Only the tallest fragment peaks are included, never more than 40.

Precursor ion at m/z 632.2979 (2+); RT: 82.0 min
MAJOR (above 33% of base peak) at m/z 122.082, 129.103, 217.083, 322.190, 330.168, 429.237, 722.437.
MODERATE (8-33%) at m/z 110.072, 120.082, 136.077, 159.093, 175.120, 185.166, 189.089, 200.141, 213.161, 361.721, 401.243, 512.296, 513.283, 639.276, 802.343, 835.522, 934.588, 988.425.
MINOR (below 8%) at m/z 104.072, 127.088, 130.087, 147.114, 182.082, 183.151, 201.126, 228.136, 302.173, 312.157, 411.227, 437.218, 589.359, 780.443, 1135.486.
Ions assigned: y1 at 175.120 | y2 at 322.190 | y3 at 437.218 | y5 at 639.276 | y6 at 802.343 | y7 at 988.425 | y8 at 1135.486 | imm. F at 120.082 | imm. Y at 136.077 | imm. W at 159.093
Peptide matches:
1. KFWYSN[Deamidated]DFR 0.98
PTMs: deamidation on N6 | Calculated mass: 1262.5720 Da | Error: +7.3 ppm | Backbone bonds with an ion: 7 of 8 | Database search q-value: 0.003 | Precursor neutral mass: 1262.581 Da | Order not fixed by the main ion series: S5-N6

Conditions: Organisms in this study: Ixodes scapularis and Oryctolagus cuniculus. Experimental condition: extract: urea protein extract, trypsin digest. Protein cleavage by trypsin. Spectrometer: Q Exactive HF.